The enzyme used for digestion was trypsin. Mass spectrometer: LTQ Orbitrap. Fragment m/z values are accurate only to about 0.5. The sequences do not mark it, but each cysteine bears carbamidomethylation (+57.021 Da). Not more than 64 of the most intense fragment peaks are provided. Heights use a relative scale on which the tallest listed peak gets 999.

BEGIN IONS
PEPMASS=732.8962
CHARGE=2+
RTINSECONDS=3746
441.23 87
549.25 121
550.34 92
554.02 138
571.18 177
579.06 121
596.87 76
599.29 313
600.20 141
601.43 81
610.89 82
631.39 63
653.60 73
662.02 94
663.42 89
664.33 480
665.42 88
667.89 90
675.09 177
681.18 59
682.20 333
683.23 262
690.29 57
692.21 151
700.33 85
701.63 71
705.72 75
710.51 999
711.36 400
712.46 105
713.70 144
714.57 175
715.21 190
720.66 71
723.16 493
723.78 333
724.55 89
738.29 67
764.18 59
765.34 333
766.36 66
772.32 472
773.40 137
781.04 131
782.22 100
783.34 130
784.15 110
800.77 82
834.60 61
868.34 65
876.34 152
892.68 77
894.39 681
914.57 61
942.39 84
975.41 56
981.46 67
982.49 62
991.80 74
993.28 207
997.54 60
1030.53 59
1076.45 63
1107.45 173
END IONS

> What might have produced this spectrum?
MLLNVETPADVTR(+6) (prob. 0.99)

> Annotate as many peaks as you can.
y8 = 894.39, y6 = 664.33, b6-H2O = 682.20, y7 = 765.34, precursor-H2O^2+ = 723.78, b5 = 571.18, y10 = 1107.45, y8-H2O = 876.34, b7-H2O = 783.34, y5-H2O = 549.25, y6 13C = 665.42, b6 = 700.33, y11^2+ = 610.89, y7 13C = 766.36, y9-H2O = 975.41